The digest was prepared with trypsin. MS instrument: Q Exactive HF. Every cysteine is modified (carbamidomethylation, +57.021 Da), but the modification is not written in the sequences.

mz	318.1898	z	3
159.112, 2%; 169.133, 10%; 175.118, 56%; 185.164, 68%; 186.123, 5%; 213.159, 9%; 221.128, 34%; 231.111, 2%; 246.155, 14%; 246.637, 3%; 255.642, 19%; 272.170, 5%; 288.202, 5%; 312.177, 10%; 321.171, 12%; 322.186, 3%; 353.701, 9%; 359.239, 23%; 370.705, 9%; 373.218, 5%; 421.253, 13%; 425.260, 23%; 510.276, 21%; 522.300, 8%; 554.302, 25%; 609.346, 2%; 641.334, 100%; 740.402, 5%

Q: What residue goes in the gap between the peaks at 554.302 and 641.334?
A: A difference of 87.032 is observed; it matches serine (S), residue mass 87.032.

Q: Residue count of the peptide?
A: 8 residues long.

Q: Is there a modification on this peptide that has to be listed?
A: Yes, modified as follows: deamidation on Q5.

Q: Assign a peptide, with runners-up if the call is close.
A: VIVSQ(deam)LHR 99%

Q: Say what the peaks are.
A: {"175.12": "y1", "185.16": "a2", "213.16": "b2", "312.18": "y2", "321.17": "y5²⁺", "370.71": "y6²⁺", "425.26": "y3", "554.30": "y4", "641.33": "y5", "740.40": "y6"}

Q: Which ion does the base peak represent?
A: m/z 641.334 represents y5, namely the last 5 residues (SQLHR), charge 1+.

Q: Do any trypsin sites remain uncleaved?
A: None.

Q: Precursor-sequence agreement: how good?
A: -2.7 ppm, based on a calculated m/z of 318.1907.

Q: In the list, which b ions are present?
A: b2.